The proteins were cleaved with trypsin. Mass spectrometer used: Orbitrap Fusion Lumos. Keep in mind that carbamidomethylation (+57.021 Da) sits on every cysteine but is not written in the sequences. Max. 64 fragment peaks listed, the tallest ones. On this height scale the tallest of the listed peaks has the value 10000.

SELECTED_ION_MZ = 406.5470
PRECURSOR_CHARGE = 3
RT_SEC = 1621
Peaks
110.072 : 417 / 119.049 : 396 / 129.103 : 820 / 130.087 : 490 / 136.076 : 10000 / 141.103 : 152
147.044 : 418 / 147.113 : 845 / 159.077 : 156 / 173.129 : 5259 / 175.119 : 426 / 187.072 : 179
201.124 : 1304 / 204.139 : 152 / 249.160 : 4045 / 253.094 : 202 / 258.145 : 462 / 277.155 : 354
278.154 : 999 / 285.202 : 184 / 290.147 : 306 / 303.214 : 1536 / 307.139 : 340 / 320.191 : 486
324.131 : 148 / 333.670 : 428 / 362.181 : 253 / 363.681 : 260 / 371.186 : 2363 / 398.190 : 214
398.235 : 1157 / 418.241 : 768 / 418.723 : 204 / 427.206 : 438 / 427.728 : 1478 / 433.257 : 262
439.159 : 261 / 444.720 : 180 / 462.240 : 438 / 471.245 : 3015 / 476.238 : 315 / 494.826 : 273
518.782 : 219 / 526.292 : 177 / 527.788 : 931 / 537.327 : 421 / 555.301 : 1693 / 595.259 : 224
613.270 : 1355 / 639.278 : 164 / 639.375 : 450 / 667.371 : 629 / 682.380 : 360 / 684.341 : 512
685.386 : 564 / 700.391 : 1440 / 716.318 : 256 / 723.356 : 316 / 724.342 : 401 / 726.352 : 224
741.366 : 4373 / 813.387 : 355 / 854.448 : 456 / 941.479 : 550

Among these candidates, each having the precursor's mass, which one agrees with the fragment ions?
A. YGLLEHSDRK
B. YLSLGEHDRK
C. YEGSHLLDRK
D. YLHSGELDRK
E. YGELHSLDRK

B, YLSLGEHDRK. Matched ions (b and y): 4 for A, 14 for B, 4 for C, 7 for D and 4 for E.

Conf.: 0.99
Annotated peaks: 110.072 imm. H, 129.103 y1-H2O, 130.087 y1-NH3, 136.076 imm. Y, 147.113 y1, 159.077 GE-CO internal, 173.129 LS-CO internal, 187.072 GE internal, 201.124 LS internal, 249.160 a2, 253.094 HD internal, 258.145 SLG internal, 277.155 b2, 278.154 y4++, 285.202 y2-H2O, 303.214 y2, 324.131 GEH internal, 333.670 y5-H2O++, 362.181 y6-H2O++, 371.186 y6++, 418.241 y3, 418.723 y7-H2O++, 427.728 y7++, 439.159 GEHD internal, 462.240 y8-H2O++, 471.245 y8++, 518.782 y9-H2O++, 527.788 y9++, 555.301 y4, 684.341 y5, 723.356 y6-H2O, 724.342 y6-NH3, 741.366 y6, 854.448 y7, 941.479 y8